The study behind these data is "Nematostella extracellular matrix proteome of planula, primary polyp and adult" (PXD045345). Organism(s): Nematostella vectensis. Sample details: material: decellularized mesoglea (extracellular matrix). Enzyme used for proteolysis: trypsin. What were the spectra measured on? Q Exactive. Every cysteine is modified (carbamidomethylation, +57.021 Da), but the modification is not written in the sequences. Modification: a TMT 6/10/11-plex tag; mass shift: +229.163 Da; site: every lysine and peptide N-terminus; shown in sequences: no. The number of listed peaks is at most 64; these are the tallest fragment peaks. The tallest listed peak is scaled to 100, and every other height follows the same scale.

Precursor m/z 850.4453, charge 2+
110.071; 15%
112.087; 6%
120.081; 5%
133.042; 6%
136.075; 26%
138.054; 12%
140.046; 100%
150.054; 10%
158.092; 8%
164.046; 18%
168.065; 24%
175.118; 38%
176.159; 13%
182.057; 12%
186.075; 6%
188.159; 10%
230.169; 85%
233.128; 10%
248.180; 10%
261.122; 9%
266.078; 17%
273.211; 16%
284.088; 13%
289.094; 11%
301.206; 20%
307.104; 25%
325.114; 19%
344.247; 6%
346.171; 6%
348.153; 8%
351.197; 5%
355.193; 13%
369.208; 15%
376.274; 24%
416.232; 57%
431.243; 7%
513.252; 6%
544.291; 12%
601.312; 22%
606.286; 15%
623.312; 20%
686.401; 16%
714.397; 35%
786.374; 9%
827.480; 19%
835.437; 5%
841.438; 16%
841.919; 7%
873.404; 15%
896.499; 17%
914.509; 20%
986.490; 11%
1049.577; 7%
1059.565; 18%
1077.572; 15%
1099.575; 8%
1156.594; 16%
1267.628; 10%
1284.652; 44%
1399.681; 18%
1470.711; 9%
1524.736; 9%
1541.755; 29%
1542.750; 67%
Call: ADQGLISYPYSTR
Reliability: high, 99%
PTMs: only the fixed ones | Elemental formula: C73[13C]4H119N18[15N]O24 | Error: -1.1 ppm | Bonds covered: 9 of 12 | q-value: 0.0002 | Source protein: ATPase dynein-related AAA domain-containing protein (NEMVEDRAFT_v1g1563, A7T4U1) | Residues: 201-213 | Organism: Nematostella vectensis | Neutral mass: 1698.876 Da
Assignments: 112.09: imm. R-NH3, 136.08: imm. Y, 158.09: y(1)-NH3, 175.12: y(1), 230.17: tag ion, 233.13: int YP-CO, 261.12: int YP, 273.21: a(1), 301.21: b(1), 346.17: y(3)-NH3, 348.15: int SYP, 416.23: b(2), 544.29: b(3), 601.31: b(4), 606.29: y(5)-NH3, 623.31: y(5), 686.40: a(5), 714.40: b(5), 786.37: y(6), 827.48: b(6), 841.44: precursor-H2O^2+, 873.40: y(7), 896.50: b(7)-H2O, 914.51: b(7), 986.49: y(8), 1049.58: a(8), 1059.57: b(8)-H2O, 1077.57: b(8), 1099.58: y(9), 1156.59: y(10), 1267.63: y(11)-NH3, 1284.65: y(11), 1399.68: y(12)